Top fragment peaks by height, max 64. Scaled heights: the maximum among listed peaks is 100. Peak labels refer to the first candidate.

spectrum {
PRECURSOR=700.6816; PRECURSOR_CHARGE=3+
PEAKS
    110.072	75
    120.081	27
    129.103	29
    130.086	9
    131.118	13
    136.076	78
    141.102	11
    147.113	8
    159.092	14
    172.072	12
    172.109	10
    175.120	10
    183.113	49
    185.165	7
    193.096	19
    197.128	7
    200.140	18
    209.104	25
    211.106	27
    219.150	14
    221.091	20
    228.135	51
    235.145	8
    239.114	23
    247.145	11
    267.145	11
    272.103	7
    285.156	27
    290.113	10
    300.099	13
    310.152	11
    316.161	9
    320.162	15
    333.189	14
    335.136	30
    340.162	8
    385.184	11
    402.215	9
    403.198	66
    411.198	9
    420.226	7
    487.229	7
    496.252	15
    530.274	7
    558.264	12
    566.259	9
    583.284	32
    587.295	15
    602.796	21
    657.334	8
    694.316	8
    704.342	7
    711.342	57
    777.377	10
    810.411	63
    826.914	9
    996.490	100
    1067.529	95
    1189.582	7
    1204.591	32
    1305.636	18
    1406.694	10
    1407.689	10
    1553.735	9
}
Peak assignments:
mz,ion
333.189,y3+ +GSR(me)
496.252,y4+ +Y
583.284,y5+ +S
711.342,y6+ +Q
810.411,y7+ +V
996.490,y8+ +W
1067.529,y9+ +A
1204.591,y10+ +H
602.796,y10++
1305.636,y11+ +T
1406.694,y12+ +T
777.377,y13++ +F
826.914,y14++ +V
228.135,b2+ +LN
285.156,b3+ +G
172.109,y1-NH3+
316.161,y3-NH3+
566.259,y5-NH3+
694.316,y6-NH3+
211.106,b2-NH3+
267.145,b3-H2O+
200.140,a2+
172.072,internal NG
193.096,internal GY-CO
209.104,internal HA
219.150,internal VF-CO
221.091,internal GY
239.114,internal TH
247.145,internal VF
310.152,internal THA
320.162,internal GYV
335.136,internal NGY
340.162,internal TTH
411.198,internal TTHA
487.229,internal FTTH
110.072,Imm-H
120.081,Imm-F
136.076,Imm-Y
159.092,Imm-W
1407.689,y12+ isotope
Suggested sequence: LNGYVFTTHAWVQSYGSR(me) (0.80)

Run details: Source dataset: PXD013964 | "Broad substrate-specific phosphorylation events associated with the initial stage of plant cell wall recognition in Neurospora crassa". The sample analysed here came from Neurospora crassa. Experimental condition: strain: FGSC 2489; genotype: wild type; medium: Vogel's salts, pre-grown on 2% sucrose; treatment: D-galacturonic acid + L-rhamnose; dose: 1 mM each; time: 2 minute. Proteins were cut into peptides with trypsin. Measured on Q Exactive.